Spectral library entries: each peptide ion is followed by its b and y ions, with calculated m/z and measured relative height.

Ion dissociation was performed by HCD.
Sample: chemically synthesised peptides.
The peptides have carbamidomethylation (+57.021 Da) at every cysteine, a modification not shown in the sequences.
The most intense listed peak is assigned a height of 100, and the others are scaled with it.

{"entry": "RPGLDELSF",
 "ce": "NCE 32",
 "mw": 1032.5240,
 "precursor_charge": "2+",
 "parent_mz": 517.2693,
 "mzs": [166.086,253.118,254.161,334.672,391.214,424.267,434.730,539.294,668.336,781.420,868.452],
 "intensities": [77,64,7,6,6,4,14,24,100,88,57],
 "label": ["y1","y2","b2","b6++","b7++","b4","b8++","b5","b6","b7","b8"]}

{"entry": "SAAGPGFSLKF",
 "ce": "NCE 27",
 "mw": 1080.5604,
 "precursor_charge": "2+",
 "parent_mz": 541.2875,
 "mzs": [159.076,166.086,230.114,287.135,294.181,398.224,407.265,426.734,441.209,458.748,462.253,494.297,497.771,588.278,641.366,675.310,698.387,788.394,795.440,852.461,916.489,923.499,994.536],
 "intensities": [100,20,34,22,23,84,6,28,1,2,28,21,6,6,8,3,13,7,72,85,3,95,3],
 "label": ["b2","y1","b3","b4","y2","y7++","y3","y8++","b6","b10++","y9++","y4","y10++","b7","y5","b8","y6","b9","y7","y8","b10","y9","y10"]}

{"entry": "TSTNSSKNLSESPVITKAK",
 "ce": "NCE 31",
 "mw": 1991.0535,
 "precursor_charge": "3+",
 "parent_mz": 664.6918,
 "mzs": [147.113,189.087,218.150,346.245,378.753,422.269,447.293,530.306,560.377,659.445,756.498,773.391,820.380,843.530,851.970,902.494,933.464,946.010,972.572,1059.604,1236.570,1286.731],
 "intensities": [13,50,11,11,60,31,26,7,44,21,100,6,10,43,53,65,10,17,33,46,7,7],
 "label": ["y1","b2","y2","y3","y7++","y8++","y4","y10++","y5","y6","y7","b15++","b8","y8","y16++","y17++","b9","y18++","y9","y10","b12","y12"]}

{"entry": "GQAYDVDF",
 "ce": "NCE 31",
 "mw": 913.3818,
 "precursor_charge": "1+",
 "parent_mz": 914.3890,
 "mzs": [166.086,186.087,257.124,281.113,380.182,420.188,495.209,535.215,634.283],
 "intensities": [4,71,100,20,4,9,4,9,8],
 "label": ["y1","b2","b3","y2","y3","b4","y4","b5","b6"]}

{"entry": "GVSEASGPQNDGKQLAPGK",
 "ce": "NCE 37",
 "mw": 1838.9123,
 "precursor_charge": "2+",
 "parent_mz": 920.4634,
 "mzs": [147.113,157.097,204.134,244.129,301.187,372.224,373.172,485.308,531.241,626.836,741.462,798.483,913.510,1027.553,1252.664,1309.686,1355.619,1396.718,1467.755],
 "intensities": [13,9,31,8,100,20,3,3,2,3,2,7,2,5,7,5,2,4,3],
 "label": ["y1","b2","y2","b3","y3","y4","b4","y5","b6","y12++","y7","y8","y9","y10","y12","y13","b14","y14","y15"]}

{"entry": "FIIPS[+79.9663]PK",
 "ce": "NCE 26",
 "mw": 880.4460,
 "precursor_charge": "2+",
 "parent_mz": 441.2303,
 "mzs": [147.113,244.166,261.160,311.154,374.244,411.164,508.217,621.301,734.385],
 "intensities": [18,17,69,6,4,5,51,100,14],
 "label": ["y1","y2","b2","y5++","b3","y3","y4","y5","y6"]}